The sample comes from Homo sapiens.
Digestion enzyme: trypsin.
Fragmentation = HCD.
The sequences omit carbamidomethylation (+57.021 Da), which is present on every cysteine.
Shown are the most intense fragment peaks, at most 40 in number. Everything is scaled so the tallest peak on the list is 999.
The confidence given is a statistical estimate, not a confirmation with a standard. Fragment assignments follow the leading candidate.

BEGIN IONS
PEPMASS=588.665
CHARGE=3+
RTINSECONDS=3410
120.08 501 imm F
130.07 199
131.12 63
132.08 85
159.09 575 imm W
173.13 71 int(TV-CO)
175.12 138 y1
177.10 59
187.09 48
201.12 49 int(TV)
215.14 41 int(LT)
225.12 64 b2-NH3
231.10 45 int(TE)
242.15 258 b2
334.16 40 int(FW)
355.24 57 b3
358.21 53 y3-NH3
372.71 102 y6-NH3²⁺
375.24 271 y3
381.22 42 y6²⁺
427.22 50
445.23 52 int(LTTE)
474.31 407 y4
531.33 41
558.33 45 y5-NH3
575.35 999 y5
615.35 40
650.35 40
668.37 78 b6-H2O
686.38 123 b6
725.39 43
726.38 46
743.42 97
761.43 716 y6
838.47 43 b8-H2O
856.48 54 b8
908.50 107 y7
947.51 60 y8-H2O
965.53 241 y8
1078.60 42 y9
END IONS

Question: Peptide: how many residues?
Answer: 15 residues.

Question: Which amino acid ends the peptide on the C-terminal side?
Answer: Arginine, symbol R.

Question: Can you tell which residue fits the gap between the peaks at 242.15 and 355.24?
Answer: A gap of 113.09 fits leucine or isoleucine (L/I), residue mass 113.08.

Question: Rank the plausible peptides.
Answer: IQLTTELGFWTVSLR
P(correct): 99%

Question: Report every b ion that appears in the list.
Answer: b2, b3, b6 and b8.

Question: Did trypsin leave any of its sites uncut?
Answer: No site was missed.

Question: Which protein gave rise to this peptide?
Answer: Ret finger protein-like 2 (RFPL2, O75678), residues 268 to 282 (not unique: other genes encoding it, 1).

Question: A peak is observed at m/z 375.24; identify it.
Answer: m/z 375.24 is labelled y3, which refers to the last 3 residues (SLR), charge 1+.